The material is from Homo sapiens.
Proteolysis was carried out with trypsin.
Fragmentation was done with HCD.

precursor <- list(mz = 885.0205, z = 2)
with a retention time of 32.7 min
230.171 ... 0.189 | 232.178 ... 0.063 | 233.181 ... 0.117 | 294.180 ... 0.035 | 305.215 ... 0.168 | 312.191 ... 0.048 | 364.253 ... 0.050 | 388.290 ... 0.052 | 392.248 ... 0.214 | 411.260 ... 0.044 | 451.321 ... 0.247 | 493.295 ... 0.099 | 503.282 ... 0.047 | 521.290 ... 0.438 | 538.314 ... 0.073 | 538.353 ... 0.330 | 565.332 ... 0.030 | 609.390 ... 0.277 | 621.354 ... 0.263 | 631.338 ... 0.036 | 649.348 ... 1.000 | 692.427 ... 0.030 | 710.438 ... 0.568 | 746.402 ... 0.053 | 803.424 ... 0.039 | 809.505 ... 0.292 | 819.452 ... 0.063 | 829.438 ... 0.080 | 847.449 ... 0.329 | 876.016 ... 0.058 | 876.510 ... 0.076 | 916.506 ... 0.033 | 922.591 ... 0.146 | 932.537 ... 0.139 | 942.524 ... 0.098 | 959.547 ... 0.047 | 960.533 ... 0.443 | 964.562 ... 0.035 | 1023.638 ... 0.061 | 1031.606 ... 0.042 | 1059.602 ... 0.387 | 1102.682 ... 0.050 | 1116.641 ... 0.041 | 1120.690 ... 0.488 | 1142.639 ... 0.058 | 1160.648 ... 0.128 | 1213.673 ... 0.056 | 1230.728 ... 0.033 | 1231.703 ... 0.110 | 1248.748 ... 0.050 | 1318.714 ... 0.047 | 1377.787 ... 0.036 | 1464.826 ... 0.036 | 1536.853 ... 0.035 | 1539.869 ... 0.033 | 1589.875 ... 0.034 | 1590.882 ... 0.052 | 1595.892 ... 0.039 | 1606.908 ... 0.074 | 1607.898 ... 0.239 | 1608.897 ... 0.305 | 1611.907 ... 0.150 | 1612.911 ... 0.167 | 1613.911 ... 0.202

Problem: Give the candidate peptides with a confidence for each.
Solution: (+304.21)-SEQPTLVTASK(+304.21)
Conf.: 99%
Next best: -

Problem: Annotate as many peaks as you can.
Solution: 649.35: b3+, 710.44: y4+, 1120.69: y8+, 960.53: b6+, 521.29: b2+, 1059.60: b7+, 538.35: y2+, 847.45: b5+, 809.51: y5+, 609.39: y3+, 621.35: a3+, 451.32: y1+, 392.25: b1+, 305.22: whole tag, 922.59: y6+, 932.54: a6+, 1160.65: b8+, 493.30: a2+, 942.52: b6-H2O+, 829.44: b5-H2O+, 876.51: precursor-NH3++, 819.45: a5+, 1023.64: y7+, 1142.64: b8-H2O+, 876.02: precursor-H2O++, 1213.67: b9-H2O+, 746.40: b4+, 1248.75: y9+, 364.25: a1+, 1102.68: y8-H2O+, 312.19: int PTL, 1318.71: b10+, 503.28: b2-H2O+, 411.26: int PTLV, 1031.61: a7+, 631.34: b3-H2O+, 1377.79: y10+, 294.18: int PTL-H2O, 1230.73: y9-H2O+, 692.43: y4-H2O+

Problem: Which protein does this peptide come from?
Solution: WD repeat-containing protein 75 (WDR75, Q8IWA0), residues 456 to 466.

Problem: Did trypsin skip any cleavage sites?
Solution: Missed cleavages: none.

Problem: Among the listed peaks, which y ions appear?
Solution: y1, y2, y3, y4, y5, y6, y7, y8, y9 and y10.

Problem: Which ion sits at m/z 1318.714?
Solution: The peak at m/z 1318.714 is b10+: the first 10 residues (SEQPTLVTAS), charge 1+.